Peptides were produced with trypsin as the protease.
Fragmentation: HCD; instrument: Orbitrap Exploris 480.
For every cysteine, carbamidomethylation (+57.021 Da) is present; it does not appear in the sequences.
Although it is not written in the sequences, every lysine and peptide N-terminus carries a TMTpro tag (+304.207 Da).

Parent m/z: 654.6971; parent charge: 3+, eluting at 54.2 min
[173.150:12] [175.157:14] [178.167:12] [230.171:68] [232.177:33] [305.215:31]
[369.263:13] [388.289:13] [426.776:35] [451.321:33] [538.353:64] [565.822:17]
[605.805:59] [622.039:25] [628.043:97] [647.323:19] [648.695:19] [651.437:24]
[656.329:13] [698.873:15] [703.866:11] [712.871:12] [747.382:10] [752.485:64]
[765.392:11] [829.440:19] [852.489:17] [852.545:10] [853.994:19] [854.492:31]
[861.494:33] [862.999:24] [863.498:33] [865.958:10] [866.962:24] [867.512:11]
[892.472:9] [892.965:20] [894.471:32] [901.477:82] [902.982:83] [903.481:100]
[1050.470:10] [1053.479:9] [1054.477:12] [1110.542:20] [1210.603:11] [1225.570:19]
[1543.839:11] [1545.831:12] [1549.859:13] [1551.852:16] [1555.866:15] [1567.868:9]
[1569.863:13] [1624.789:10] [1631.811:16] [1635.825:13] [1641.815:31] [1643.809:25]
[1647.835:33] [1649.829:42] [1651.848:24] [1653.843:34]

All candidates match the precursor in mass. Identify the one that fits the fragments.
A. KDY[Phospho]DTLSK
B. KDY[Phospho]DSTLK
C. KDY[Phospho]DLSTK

Selected: A, KDY[Phospho]DTLSK.

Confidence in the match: 99%
Fragment matches:
y1: 451.321
y2: 538.353
y3: 651.437
y4: 752.485
y5: 867.512
y6: 1110.542
y7: 1225.570
b1^2: 369.263
b2: 852.545
b2^2: 426.776
b4: 1210.603
b4^2: 605.805
b5^2: 656.329
b6^2: 712.871
b5-H2O^2: 647.323
b6-H2O^2: 703.866
b7-H2O^2: 747.382
parent-H3PO4^3: 622.039
parent-H2O^3: 648.695
intact tag: 305.215